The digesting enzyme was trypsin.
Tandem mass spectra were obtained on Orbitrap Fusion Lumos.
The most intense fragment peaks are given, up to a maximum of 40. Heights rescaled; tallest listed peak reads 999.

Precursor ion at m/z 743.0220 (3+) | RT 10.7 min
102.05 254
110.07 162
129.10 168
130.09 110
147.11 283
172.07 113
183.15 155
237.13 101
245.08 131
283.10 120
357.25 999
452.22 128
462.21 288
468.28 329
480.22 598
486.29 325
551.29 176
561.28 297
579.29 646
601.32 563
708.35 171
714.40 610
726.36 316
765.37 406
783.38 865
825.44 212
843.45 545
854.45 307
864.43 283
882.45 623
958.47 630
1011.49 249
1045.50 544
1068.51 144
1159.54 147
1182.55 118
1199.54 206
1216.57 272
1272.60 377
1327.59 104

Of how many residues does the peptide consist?
It has 20 residues.

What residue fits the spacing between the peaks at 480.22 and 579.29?
For a gap of 99.07, the match is valine (V), with residue mass 99.07.

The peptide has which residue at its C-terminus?
Lysine, K.

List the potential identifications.
ENVHVFGVEGNSDELDEPIK
Estimated probability: 99%

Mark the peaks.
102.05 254 a1
110.07 162 immonium H
129.10 168 y1-H2O
130.09 110 y1-NH3
147.11 283 y1
172.07 113 internal-GN
183.15 155 unknown
237.13 101 internal-VH
245.08 131 internal-DE
283.10 120 unknown
357.25 999 y3
452.22 128 a4
462.21 288 b4-H2O
468.28 329 y4-H2O
480.22 598 b4
486.29 325 y4
551.29 176 a5
561.28 297 b5-H2O
579.29 646 b5
601.32 563 y5
708.35 171 b6-H2O
714.40 610 y6
726.36 316 b6
765.37 406 b7-H2O
783.38 865 b7
825.44 212 y7-H2O
843.45 545 y7
854.45 307 a8
864.43 283 b8-H2O
882.45 623 b8
958.47 630 y8
1011.49 249 b9
1045.50 544 y9
1068.51 144 b10
1159.54 147 y10
1182.55 118 b11
1199.54 206 y11-NH3
1216.57 272 y11
1272.60 377 unknown
1327.59 104 y12-H2O

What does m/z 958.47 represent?
Peak m/z 958.47 -> y8: the last 8 residues (DELDEPIK), charge 1+.

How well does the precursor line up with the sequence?
Compared with the calculated m/z (743.0220), the error amounts to +0.1 ppm.

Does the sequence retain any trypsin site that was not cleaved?
Zero.

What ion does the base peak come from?
m/z 357.25 is assigned as y3, that is, the last 3 residues (PIK), charge 1+.